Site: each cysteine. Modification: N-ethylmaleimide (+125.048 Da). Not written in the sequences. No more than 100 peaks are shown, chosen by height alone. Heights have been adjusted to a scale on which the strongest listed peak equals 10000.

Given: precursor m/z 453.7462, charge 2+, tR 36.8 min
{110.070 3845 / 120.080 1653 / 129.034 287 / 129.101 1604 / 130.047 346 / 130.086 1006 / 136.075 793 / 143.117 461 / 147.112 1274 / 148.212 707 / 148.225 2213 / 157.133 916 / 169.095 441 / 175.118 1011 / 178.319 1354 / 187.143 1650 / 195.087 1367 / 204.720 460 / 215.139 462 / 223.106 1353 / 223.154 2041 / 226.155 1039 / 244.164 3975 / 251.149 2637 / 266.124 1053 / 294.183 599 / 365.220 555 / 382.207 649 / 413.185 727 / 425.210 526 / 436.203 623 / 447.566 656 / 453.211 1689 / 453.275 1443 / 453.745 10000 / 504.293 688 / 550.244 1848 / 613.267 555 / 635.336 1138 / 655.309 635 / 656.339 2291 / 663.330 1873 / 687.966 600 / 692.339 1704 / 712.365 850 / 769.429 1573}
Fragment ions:
147.112: y1
244.164: y2
656.339: y5
769.429: y6
251.149: b2
550.244: b4
663.330: b5
129.101: y1-H2O
130.086: y1-NH3
226.155: y2-H2O
223.154: a2
453.745: prec++
413.185: internal-LAC
110.070: imm H
Suggested sequence: HLACIPK
Probability: 0.98
PTMs: only the fixed ones | Monoisotopic mass: 905.4793 Da | Precursor mass error: -1.6 ppm | Matched intensity: 55% | Precursor neutral mass: 905.478 Da

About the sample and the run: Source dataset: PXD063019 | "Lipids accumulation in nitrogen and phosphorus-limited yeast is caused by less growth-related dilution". Species listed for the study: Yarrowia lipolytica and Rhodotorula toruloides. Conditions of this sample: strain: IFO0880; material: cells; method: label-free data-dependent acquisition, Orbitrap Fusion Lumos. Proteins were proteolysed with trypsin. Fragmented using HCD.